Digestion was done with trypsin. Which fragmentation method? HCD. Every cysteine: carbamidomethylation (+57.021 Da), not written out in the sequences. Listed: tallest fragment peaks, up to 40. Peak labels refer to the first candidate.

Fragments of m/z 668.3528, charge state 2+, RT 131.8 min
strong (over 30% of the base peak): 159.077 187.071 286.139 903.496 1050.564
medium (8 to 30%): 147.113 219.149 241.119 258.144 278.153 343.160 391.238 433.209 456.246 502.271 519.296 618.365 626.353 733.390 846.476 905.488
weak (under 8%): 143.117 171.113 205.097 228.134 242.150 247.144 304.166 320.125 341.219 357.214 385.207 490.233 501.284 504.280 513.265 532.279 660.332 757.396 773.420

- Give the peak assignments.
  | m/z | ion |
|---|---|
| 147.113 | y1 |
| 278.153 | y2 |
| 391.238 | y3 |
| 519.296 | y4 |
| 618.365 | y5 |
| 733.390 | y6 |
| 846.476 | y7 |
| 903.496 | y8 |
| 1050.564 | y9 |
| 187.071 | b2 |
| 286.139 | b3 |
| 433.209 | b4 |
| 490.233 | b5 |
| 501.284 | y4-H2O |
| 502.271 | y4-NH3 |
| 159.077 | a2 |
| 258.144 | a3 |
| 143.117 | int. AV-CO |
| 171.113 | int. AV |
| 205.097 | int. FG |
| 219.149 | int. VF-CO |
| 228.134 | int. VQ |
| 242.150 | int. QL |
| 247.144 | int. VF |
| 304.166 | int. VFG |
| 341.219 | int. VQL |
| 343.160 | int. DVQ |
| 385.207 | int. GLDV |
| 456.246 | int. LDVQ |

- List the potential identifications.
  DAVFGLDVQLMK - very high, 99%